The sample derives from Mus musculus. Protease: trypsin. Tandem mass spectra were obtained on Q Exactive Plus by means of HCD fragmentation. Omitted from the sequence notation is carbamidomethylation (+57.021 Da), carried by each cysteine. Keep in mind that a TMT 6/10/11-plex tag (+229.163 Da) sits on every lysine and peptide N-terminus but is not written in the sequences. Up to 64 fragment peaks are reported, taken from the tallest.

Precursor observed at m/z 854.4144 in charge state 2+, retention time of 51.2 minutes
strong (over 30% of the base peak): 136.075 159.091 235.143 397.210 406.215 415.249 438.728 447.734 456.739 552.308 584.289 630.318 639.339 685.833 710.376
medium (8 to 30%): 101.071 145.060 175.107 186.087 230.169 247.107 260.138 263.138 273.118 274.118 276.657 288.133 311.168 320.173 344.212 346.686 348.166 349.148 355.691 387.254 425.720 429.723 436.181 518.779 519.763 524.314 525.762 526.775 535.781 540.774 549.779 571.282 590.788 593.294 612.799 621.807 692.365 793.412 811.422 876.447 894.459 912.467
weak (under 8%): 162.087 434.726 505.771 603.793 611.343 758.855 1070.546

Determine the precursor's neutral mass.
First m/z − 1.00728, then × 2: 1706.814 Da.

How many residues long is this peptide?
Its length is 14 residues.

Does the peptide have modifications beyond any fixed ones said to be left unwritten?
None.

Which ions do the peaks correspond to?
175.11 y2 | 344.21 b1 | 415.25 b2 | 552.31 b3 | 639.34 b4 | 710.38 b5 | 811.42 b6 | 912.47 b7 | 456.74 b7++ | 549.78 b8++ | 593.29 b9++ | 621.81 b10++ | 685.83 b11++ | 692.37 b5-H2O | 793.41 b6-H2O | 894.46 b7-H2O | 447.73 b7-H2O++ | 540.77 b8-H2O++ | 584.29 b9-H2O++ | 612.80 b10-H2O++ | 758.86 b12-NH3++ | 387.25 a2 | 524.31 a3 | 611.34 a4 | 145.06 internal SG | 186.09 internal GQ | 235.14 internal YV-CO | 260.14 internal TW-CO | 263.14 internal YV | 273.12 internal SGQ | 274.12 internal WS | 288.13 internal TW | 349.15 internal GQY | 436.18 internal SGQY | 101.07 Imm-Q | 136.08 Imm-Y | 159.09 Imm-W | 230.17 tag ion

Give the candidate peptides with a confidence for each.
- NAHSATTWSGQYVG: 0.99

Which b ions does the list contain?
b1, b2, b3, b4, b5, b6, b7, b8, b9, b10 and b11.

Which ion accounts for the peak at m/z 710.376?
The ion observed at m/z 710.376 is b5. It represents the first 5 residues (NAHSA), charge 1+.

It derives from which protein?
Streptavidin (P22629, Streptomyces avidinii), residues 109 to 122.